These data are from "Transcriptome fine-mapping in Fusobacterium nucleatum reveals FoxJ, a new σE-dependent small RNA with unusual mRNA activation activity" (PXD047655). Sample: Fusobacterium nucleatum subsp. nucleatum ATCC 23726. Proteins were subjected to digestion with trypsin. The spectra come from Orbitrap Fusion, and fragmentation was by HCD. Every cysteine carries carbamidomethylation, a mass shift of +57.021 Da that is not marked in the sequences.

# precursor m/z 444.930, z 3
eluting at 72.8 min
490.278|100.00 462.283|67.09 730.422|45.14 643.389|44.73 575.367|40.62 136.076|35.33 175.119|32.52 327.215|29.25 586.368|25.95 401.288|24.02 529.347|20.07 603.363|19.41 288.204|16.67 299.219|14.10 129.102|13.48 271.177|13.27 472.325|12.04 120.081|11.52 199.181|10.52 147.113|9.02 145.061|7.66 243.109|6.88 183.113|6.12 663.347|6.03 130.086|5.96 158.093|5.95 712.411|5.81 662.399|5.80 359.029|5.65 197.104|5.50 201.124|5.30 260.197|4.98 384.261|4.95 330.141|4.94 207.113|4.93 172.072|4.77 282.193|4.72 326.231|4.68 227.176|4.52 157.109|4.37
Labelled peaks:
136.076	Imm-Y
145.061	internal SG
157.109	y1-H2O
158.093	y1-NH3
172.072	internal GGG
175.119	y1
183.113	internal IS-H2O
197.104	b2-NH3
199.181	internal LL-CO
201.124	internal IS
227.176	internal LL
243.109	internal GGGA
271.177	y2-NH3
288.204	y2
299.219	a3
327.215	b3
384.261	y3-NH3
401.288	y3
462.283	a4
472.325	y4
490.278	b4
529.347	y5
575.367	a5
586.368	y6
603.363	b5
643.389	y7
712.411	y8-H2O
730.422	y8
Candidates, best first:
#1 RGIYISGGGALLR (prob. 0.99)
Modified residues: none | Chemical formula: C59H101N19O16 | Intensity explained: 88% | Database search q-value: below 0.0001 | Protein: Cell shape-determining protein MreB (ppx, D5RDX3) | Position in protein: 293-305 | Species: Fusobacterium nucleatum